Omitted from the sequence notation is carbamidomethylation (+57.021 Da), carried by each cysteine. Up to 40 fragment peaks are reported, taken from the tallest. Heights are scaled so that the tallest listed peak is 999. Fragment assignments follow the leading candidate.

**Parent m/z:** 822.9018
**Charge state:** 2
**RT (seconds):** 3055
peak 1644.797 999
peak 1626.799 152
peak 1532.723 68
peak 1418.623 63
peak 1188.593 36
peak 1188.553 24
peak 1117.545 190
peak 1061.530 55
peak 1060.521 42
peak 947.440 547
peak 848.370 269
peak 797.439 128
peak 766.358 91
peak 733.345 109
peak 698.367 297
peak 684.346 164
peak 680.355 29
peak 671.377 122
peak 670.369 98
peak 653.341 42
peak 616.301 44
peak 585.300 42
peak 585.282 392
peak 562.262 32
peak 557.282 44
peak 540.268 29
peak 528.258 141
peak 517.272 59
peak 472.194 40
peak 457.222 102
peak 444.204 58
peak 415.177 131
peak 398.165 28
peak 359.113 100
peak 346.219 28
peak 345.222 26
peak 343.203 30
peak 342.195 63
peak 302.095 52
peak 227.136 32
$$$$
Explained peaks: 345.222 y3 +GIR | 517.272 y5 +GD | 733.345 y7 +TD | 848.370 y8 +D | 947.440 y9 +V | 1060.521 y10 +I | 1117.545 y11 +G | 1188.593 y12 +A | 1418.623 y14 +DD | 766.358 y15 2+ +L | 342.195 b3 +ILD | 457.222 b4 +D | 528.258 b5 +A | 585.282 b6 +G | 698.367 b7 +I | 797.439 b8 +V | 680.355 b7-H2O | 670.369 a7 | 1644.797 p | 302.095 int(DDA) | 415.177 int(LDDA)
Shortlist:
1) ILDDAGIVDTDGDGIR [0.99]
Chemical formula: C68H113N19O28; Calculated monoisotopic mass: 1643.8002 Da; Backbone bonds with an ion: 11 of 15; Precursor neutral mass: 1643.789 Da; Cleavage: one end was not made by the enzyme

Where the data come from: Protein digestion was performed with trypsin.